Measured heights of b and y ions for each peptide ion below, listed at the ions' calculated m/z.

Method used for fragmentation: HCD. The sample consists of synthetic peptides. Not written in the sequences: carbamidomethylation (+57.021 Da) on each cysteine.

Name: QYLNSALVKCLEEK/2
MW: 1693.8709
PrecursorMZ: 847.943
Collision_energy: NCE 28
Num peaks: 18
147.113 24 y1
276.155 34 y2
292.129 58 b2
405.213 48 b3
645.840 23 y11^2
645.847 23 b11^2
678.313 71 y5
702.382 64 y12^2
783.913 26 y13^2
806.408 100 y6
905.476 48 y7
1018.560 55 y8
1089.597 49 y9
1176.629 35 y10
1177.603 30 b10
1290.672 87 y11
1290.688 87 b11
1403.756 36 y12

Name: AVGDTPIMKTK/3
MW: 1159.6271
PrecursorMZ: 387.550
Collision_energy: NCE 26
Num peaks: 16
147.113 6 y1
171.113 32 b2
228.134 1 b3
248.160 9 y2
359.220 57 y6^2
376.255 11 y3
409.744 53 y7^2
444.209 1 b5
467.257 7 y8^2
495.768 100 y9^2
507.296 26 y4
545.302 11 y10^2
620.380 13 y5
717.433 79 y6
818.480 9 y7
990.529 1 y9

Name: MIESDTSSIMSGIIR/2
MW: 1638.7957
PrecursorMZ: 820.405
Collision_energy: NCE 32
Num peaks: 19
175.119 19 y1
245.132 63 b2
288.203 11 y2
374.174 19 b3
401.287 4 y3
458.309 13 y4
461.206 5 b4
545.341 31 y5
576.233 4 b5
676.381 65 y6
677.281 4 b6
789.465 32 y7
876.497 57 y8
963.529 77 y9
1064.577 64 y10
1179.604 44 y11
1266.636 91 y12
1395.678 100 y13
1508.762 4 y14

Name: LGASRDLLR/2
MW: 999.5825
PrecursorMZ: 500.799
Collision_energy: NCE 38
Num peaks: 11
171.113 15 b2
175.119 100 y1
242.150 2 b3
288.203 7 y2
401.287 17 y3
444.257 3 y8^2
485.283 3 b5
516.314 7 y4
600.310 22 b6
713.394 14 b7
826.478 9 b8

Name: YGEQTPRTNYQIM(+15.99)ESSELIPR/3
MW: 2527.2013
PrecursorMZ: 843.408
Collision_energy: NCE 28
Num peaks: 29
175.119 13 y1
221.092 36 b2
272.172 92 y2
350.135 26 b3
385.256 21 y3
478.193 16 b4
498.340 34 y4
539.266 18 y9^2
579.241 18 b5
595.808 11 y10^2
605.778 13 b10^2
627.382 17 y5
669.807 61 b11^2
714.414 48 y6
726.349 12 b12^2
801.446 95 y7
832.395 10 b7
930.489 91 y8
975.491 100 y16^2
1026.015 39 y17^2
1047.485 27 b9
1077.525 95 y9
1090.044 20 y18^2
1154.566 10 y19^2
1183.076 22 y20^2
1190.609 30 y10
1210.549 34 b10
1338.607 52 b11
1451.691 18 b12

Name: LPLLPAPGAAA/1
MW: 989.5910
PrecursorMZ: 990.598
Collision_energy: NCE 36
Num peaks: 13
161.092 3 y2
211.144 77 b2
232.129 3 y3
289.151 3 y4
324.228 71 b3
386.203 100 y5
437.312 15 b4
457.241 7 y6
534.365 2 b5
554.293 10 y7
605.402 3 b6
667.377 2 y8
877.514 1 y10

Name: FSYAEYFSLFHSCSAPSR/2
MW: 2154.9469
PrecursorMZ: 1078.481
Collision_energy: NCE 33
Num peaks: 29
175.119 13 y1
235.108 23 b2
359.204 39 y3
398.171 25 b3
430.241 15 y4
469.208 17 b4
517.273 16 y5
581.277 4 y10^2
598.251 22 b5
624.793 12 y11^2
677.304 19 y6
698.327 11 y12^2
761.314 11 b6
764.336 81 y7
779.859 18 y13^2
844.380 14 y14^2
879.899 18 y15^2
901.394 97 y8
908.383 3 b7
961.431 12 y16^2
995.415 4 b8
1004.947 12 y17^2
1048.463 100 y9
1161.547 42 y10
1248.579 93 y11
1392.626 5 b11
1395.647 80 y12
1558.711 35 y13
1758.790 4 y15

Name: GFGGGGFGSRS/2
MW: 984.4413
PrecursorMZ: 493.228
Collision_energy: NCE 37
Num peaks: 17
106.050 1 y1
205.097 21 b2
262.119 6 b3
262.151 2 y2
277.140 3 y5^2
305.651 1 y6^2
319.140 2 b4
349.183 4 y3
376.162 2 b5
406.204 31 y4
433.183 1 b6
440.707 2 b10^2
553.273 13 y5
610.294 16 y6
667.316 21 y7
724.337 26 y8
781.359 100 y9

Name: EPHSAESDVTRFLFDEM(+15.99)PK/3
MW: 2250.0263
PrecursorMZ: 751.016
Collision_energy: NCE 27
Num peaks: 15
147.113 9 y1
227.103 6 b2
244.166 49 y2
364.162 10 b3
391.201 5 y3
520.244 30 y4
650.324 5 y10^2
699.858 29 y11^2
782.339 7 y6
800.887 8 y13^2
865.409 16 y14^2
866.402 5 b15^2
900.927 47 y15^2
944.443 100 y16^2
1012.973 28 y17^2

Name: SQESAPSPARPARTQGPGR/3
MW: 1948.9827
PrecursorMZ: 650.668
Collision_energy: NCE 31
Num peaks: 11
175.119 17 y1
216.098 77 b2
345.140 16 b3
632.355 12 y12^2
724.397 100 y14^2
759.916 24 y15^2
803.432 51 y16^2
811.406 10 b16^2
859.932 44 b17^2
867.953 87 y17^2
888.443 35 b18^2

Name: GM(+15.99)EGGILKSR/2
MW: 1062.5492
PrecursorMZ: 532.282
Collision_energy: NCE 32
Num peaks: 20
175.119 29 y1
205.064 20 b2
262.151 11 y2
334.107 6 b3
337.221 2 y6^2
365.732 8 y7^2
390.246 12 y3
391.128 1 b4
401.710 1 b8^2
430.253 19 y8^2
448.150 1 b5
503.330 19 y4
503.771 10 y9^2
561.234 2 b6
616.414 6 y5
673.436 11 y6
674.318 1 b7
730.457 37 y7
802.413 100 b8
859.500 45 y8

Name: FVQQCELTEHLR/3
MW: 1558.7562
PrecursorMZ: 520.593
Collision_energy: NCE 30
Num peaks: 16
175.119 11 y1
247.144 9 b2
288.203 4 y2
328.180 5 y5^2
384.722 6 y6^2
425.262 8 y3
503.261 3 b4
529.258 28 y8^2
554.305 11 y4
593.288 100 y9^2
655.352 15 y5
657.317 27 y10^2
706.851 6 y11^2
768.436 5 y6
1057.510 4 y8
1185.568 5 y9

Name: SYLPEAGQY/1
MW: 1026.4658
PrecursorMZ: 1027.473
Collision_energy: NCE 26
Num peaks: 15
182.081 1 y1
251.103 4 b2
310.140 2 y2
364.187 4 b3
367.161 1 y3
438.198 4 y4
461.239 1 b4
567.241 1 y5
590.282 3 b5
661.319 11 b6
664.294 100 y6
718.341 4 b7
777.378 14 y7
846.399 7 b8
940.441 1 y8

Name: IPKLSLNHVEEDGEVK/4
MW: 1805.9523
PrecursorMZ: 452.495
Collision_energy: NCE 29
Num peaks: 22
147.113 60 y1
211.144 3 b2
246.181 49 y2
270.181 4 b5^2
326.723 4 b6^2
339.239 13 b3
375.224 5 y3
432.245 20 y4
521.246 13 y9^2
532.946 15 y14^3
539.355 3 b5
547.272 14 y5
565.297 100 y15^3
578.267 10 y10^2
634.810 5 y11^2
676.315 31 y6
678.326 35 y12^2
734.868 88 y13^2
798.915 24 y14^2
805.357 50 y7
904.426 20 y8
1041.485 4 y9